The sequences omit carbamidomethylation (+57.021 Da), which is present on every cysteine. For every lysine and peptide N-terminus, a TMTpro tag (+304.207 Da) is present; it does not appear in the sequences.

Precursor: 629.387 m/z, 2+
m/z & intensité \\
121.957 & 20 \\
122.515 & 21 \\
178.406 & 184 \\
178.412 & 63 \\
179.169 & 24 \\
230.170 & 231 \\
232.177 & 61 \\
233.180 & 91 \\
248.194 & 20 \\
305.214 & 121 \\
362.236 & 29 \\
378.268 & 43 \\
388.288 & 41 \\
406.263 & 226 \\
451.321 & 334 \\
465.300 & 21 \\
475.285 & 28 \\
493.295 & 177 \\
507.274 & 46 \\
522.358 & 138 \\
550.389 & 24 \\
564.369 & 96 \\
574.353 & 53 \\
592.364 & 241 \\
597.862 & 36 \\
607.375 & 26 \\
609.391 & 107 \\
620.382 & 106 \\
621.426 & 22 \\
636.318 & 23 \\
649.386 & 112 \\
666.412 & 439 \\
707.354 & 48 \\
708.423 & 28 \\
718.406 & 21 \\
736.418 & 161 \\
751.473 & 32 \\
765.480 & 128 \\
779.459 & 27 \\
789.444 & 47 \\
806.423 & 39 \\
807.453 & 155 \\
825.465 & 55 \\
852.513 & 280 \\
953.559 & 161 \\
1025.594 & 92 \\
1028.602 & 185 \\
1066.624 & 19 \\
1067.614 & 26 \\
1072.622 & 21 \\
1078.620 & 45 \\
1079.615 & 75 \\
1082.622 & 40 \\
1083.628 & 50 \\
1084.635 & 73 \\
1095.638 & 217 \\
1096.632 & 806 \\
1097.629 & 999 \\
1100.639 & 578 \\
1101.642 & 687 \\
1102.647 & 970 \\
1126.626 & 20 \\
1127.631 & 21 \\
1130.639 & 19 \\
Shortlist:
1. TSVGSAK (confident)
Modifications: only the fixed ones
Formula: C42[13C]14H98N10[15N]4O17
Calculated mass: 1256.7585 Da
Cleavages seen: 6 of 6
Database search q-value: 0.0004
Precursor neutral mass: 1256.759 Da
Explained peaks:
  451.321 y1
  522.358 y2
  609.391 y3
  666.412 y4
  765.480 y5
  852.513 y6
  406.263 b1
  493.295 b2
  592.364 b3
  649.386 b4
  736.418 b5
  807.453 b6
  475.285 b2-18
  574.353 b3-18
  718.406 b5-18
  789.444 b6-18
  378.268 a1
  465.300 a2
  564.369 a3
  708.423 a5
  779.459 a6
  620.382 prec-18^2
  305.214 whole tag

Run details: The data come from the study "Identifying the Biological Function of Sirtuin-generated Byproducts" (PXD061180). The sample was sourced from Homo sapiens. The enzyme used for digestion was trypsin. Tandem mass spectra were obtained on Orbitrap Fusion Lumos by means of HCD fragmentation.